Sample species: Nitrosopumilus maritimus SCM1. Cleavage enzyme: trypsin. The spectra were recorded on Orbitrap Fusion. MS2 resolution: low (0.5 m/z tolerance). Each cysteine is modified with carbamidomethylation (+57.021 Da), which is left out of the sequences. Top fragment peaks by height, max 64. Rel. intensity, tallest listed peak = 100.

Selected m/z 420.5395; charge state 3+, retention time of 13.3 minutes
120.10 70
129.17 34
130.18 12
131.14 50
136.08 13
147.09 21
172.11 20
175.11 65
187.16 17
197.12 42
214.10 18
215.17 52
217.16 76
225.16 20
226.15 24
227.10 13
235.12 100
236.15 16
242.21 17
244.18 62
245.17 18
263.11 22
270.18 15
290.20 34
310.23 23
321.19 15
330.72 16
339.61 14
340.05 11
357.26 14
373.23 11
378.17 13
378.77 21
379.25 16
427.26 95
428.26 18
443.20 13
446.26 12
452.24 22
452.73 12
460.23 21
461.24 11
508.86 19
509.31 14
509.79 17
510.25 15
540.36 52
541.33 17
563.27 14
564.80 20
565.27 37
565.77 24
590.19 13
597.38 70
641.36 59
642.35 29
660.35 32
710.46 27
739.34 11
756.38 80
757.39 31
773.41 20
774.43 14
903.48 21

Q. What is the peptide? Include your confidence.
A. LQDFDTLHDR
Confidence in the match: 0.99

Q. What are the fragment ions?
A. 120.10 -> immonium F, 175.11 -> y1, 214.10 -> y3++ or a2, 225.16 -> b2-NH3, 242.21 -> b2, 290.20 -> y2, 310.23 -> b5++, 321.19 -> y5++, 357.26 -> b3, 378.77 -> y6++, 427.26 -> y3, 428.26 -> y3 iso1, 452.24 -> y7++, 540.36 -> y4, 541.33 -> y4 iso1, 641.36 -> y5, 642.35 -> y5 iso1, 739.34 -> y6-NH3, 756.38 -> y6, 757.39 -> y6 iso1, 903.48 -> y7

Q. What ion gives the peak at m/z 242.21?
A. You are looking at b2 at m/z 242.21, which corresponds to the first 2 residues (LQ), charge 1+.